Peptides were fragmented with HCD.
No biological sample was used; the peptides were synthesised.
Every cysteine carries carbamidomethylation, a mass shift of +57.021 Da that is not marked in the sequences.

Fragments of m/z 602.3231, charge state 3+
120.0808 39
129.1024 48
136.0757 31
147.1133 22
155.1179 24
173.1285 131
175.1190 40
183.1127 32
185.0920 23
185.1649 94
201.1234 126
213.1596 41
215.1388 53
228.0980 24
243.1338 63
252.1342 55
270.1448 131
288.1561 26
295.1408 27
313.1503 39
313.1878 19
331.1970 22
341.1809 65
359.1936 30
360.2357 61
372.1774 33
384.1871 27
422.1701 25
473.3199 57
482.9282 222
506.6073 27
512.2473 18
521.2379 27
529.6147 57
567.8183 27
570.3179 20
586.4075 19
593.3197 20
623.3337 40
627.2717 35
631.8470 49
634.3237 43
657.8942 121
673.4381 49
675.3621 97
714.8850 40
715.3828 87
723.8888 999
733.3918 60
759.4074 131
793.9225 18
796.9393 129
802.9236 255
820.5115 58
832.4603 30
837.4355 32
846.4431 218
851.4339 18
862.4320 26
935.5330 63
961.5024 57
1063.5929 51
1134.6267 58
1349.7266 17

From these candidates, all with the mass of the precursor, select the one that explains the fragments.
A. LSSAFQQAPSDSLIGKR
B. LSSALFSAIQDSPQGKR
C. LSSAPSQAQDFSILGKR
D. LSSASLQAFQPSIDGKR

Candidate C, LSSAPSQAQDFSILGKR. Ion matches (b and y): 13 for A, 9 for B, 20 for C and 9 for D.

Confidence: high
Ions assigned: 175.1190 -> y1 +R, 360.2357 -> y3 +GK, 473.3199 -> y4 +L, 586.4075 -> y5 +I, 673.4381 -> y6 +S, 820.5115 -> y7 +F, 935.5330 -> y8 +D, 1063.5929 -> y9 +Q, 1134.6267 -> y10 +A, 567.8183 -> y10^2, 631.8470 -> y11^2 +Q, 1349.7266 -> y12 +S, 675.3621 -> y12^2, 723.8888 -> y13^2 +P, 759.4074 -> y14^2 +A, 506.6073 -> y14^3, 802.9236 -> y15^2 +S, 846.4431 -> y16^2 +S, 201.1234 -> b2 +LS, 288.1561 -> b3 +S, 359.1936 -> b4 +A, 623.3337 -> y11-NH3^2, 714.8850 -> y13-H2O^2, 715.3828 -> y13-NH3^2, 793.9225 -> y15-H2O^2, 837.4355 -> y16-H2O^2, 183.1127 -> b2-H2O, 270.1448 -> b3-H2O, 341.1809 -> b4-H2O, 173.1285 -> a2, 331.1970 -> a4, 185.0920 -> internal PS, 295.1408 -> internal PSQ-H2O, 313.1503 -> internal PSQ, 384.1871 -> internal APSQ, 512.2473 -> internal PSQAQ, 627.2717 -> internal PSQAQD, 120.0808 -> immonium F